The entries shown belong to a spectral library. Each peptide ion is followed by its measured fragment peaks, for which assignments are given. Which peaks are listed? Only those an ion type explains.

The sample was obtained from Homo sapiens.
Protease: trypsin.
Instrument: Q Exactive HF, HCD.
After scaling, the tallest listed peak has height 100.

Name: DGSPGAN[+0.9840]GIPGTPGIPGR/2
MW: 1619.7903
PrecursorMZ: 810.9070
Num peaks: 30
155.082 2 int PG
175.119 5 y1
226.119 4 int PGA
260.088 1 b3
312.167 1 y3-NH3
329.193 25 y3
341.145 18 int PGAN[+0.9840]
398.166 4 int PGAN[+0.9840]G
467.191 4 b6-H2O
485.201 2 b6
511.251 12 int PGAN[+0.9840]GI
523.288 2 int PGTPGI
582.217 2 b7-H2O
596.351 16 y6
639.238 3 b8-H2O
657.248 4 b8
672.354 2 y15-H2O++
681.365 11 y15++
697.398 2 y7
752.323 6 b9-H2O
754.417 3 y8
770.328 7 b9
833.462 3 y9-H2O
834.454 2 y9-NH3
851.474 100 y9
964.564 2 y10
1021.578 8 y11
1136.608 7 y12
1264.658 3 y14
1361.714 2 y15
Conf.: firm